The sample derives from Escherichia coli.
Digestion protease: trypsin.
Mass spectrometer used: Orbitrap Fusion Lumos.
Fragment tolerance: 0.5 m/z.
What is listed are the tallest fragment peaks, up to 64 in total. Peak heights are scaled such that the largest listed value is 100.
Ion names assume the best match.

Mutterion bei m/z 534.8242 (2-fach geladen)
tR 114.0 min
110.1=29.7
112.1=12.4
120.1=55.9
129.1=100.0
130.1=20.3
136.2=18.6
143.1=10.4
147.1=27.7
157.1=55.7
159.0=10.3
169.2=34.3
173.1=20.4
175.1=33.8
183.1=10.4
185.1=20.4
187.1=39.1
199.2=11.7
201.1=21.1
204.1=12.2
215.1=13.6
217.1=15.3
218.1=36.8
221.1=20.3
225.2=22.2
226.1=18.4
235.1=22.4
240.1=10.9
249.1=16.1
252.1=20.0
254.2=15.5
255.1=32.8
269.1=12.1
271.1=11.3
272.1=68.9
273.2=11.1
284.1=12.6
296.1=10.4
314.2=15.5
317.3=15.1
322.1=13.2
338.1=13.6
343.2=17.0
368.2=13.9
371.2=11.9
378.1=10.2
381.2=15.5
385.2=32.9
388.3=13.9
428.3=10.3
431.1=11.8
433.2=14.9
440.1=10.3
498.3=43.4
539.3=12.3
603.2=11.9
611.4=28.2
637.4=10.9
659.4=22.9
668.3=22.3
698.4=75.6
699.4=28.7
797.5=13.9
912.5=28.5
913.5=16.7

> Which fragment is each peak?
175.1: y1 +R
385.2: y3 +LP
498.3: y4 +I
611.4: y5 +I
698.4: y6 +S
912.5: y8 +DV
157.1: b2 +GV
371.2: b4 +DV
255.1: y2-NH3
368.2: y3-NH3
440.1: b5-H2O
129.1: a2
343.2: a4
254.2: y2-H2O or b3-H2O
272.1: y2 or b3
797.5: y7 or b8
699.4: y6 M+1
913.5: y8 M+1

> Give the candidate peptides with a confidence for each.
GVDVSIILPR
Match probability: 99%
Other contenders: none found

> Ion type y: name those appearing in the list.
y1, y3, y4, y5, y6 and y8.

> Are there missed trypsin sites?
None present.